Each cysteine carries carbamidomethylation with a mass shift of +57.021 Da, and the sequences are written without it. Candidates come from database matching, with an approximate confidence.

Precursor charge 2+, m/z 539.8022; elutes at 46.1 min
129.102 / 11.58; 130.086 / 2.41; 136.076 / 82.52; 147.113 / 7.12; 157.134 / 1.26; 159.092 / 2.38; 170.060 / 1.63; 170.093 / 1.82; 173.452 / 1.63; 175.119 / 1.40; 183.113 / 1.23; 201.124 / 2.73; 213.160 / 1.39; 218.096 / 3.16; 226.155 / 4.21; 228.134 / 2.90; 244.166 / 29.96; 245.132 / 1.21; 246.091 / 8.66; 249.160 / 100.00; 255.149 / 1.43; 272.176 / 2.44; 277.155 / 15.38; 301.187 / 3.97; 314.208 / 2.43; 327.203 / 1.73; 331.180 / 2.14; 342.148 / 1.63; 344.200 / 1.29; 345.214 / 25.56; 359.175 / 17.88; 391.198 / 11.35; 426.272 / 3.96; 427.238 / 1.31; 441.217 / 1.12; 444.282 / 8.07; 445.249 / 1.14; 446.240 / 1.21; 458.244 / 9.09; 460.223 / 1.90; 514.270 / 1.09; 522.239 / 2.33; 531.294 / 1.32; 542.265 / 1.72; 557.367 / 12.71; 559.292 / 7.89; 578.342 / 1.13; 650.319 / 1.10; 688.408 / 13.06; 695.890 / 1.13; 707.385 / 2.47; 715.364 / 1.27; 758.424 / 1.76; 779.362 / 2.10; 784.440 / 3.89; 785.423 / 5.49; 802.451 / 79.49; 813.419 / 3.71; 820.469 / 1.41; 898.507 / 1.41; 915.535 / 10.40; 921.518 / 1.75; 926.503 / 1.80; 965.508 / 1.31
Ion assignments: y1 147.113, y2 244.166, y3 345.214, y4 444.282, y5 557.367, y6 688.408, y7 802.451, y8 915.535, b2 277.155, b3 391.198, b4 522.239, y1-H2O 129.102, y1-NH3 130.086, y2-H2O 226.155, y3-H2O 327.203, y4-H2O 426.272, y7-H2O 784.440, y7-NH3 785.423, y8-NH3 898.507, a2 249.160, precursor-NH3++ 531.294, internal VT-H2O 183.113, internal VT 201.124, internal LV 213.160, internal NM-CO 218.096, internal IN 228.134, internal ML 245.132, internal NM 246.091, internal LVT 314.208, internal MLV 344.200, internal INM 359.175, internal MLVT 445.249, internal NMLV 458.244, Y immonium 136.076
Assignment: YINMLVTPK
Confidence: 99%
Formula: C50H83N11O13S
Bonds covered: 8 of 8
Protein: Translation initiation factor IF-3 (infC, A0AA86DWZ7)
Species: Sulfurospirillum multivorans
Observed mass: 1077.590 Da

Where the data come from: Organisms in this study: Sulfurospirillum multivorans and Sulfurospirillum cavolei NBRC 109482. The sample: material: cells; extract: crude extract, short SDS gel cleanup. The peptides result from digestion with trypsin. Spectra were recorded on Orbitrap Fusion using HCD fragmentation.